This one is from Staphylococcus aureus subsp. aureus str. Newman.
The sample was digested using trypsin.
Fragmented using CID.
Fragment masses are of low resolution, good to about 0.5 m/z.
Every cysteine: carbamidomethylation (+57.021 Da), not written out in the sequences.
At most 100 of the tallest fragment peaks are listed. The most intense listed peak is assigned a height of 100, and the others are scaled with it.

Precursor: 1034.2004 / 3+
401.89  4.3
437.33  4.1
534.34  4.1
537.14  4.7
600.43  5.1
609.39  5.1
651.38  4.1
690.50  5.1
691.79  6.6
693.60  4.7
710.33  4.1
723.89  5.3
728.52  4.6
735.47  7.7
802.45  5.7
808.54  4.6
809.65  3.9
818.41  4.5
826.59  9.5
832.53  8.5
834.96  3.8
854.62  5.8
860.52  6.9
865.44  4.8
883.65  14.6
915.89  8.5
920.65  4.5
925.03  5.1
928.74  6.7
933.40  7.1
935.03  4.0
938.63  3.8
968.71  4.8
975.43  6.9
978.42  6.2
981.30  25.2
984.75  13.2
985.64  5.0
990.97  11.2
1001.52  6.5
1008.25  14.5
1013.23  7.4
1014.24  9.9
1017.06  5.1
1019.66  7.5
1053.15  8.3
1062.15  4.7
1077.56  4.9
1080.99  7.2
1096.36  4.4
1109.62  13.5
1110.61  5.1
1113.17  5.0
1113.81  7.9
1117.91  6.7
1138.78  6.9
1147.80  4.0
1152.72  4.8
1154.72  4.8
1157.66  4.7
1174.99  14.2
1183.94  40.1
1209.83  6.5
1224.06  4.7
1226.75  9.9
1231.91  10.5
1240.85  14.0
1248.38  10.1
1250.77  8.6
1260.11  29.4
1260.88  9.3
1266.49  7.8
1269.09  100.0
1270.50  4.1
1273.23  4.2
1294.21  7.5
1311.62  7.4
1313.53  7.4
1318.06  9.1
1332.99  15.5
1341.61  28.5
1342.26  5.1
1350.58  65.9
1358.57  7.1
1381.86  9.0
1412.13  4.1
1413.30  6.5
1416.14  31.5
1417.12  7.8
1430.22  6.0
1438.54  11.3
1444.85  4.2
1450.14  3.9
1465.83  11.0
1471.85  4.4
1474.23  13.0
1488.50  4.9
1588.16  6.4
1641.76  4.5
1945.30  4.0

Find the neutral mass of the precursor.
It comes to 3099.579 Da, via (m/z − 1.00728) × 3.

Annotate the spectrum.
- 1269.09: y24++
- 1350.58: y25++
- 1183.94: y22++
- 1416.14: y26++
- 981.30: y27-H2O+++ or y27-NH3+++
- 883.65: y9+
- 1174.99: y22-H2O++
- 1109.62: b20++
- 984.75: y10+
- 1474.23: b28++
- 1438.54: b27++
- 1226.75: y12+
- 826.59: y8+
- 1318.06: b25++
- 1381.86: b26++
- 832.53: b8-NH3+
- 1053.15: y20-H2O++
- 1113.81: y11+
- 735.47: b7+
- 1077.56: b10+
- 1062.15: y20++
- 808.54: y8-H2O+

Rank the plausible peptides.
AAQMYGINEVYLISHALLETGNGTSQLAK[Label:13C(6)15N(2)]
Match confidence: high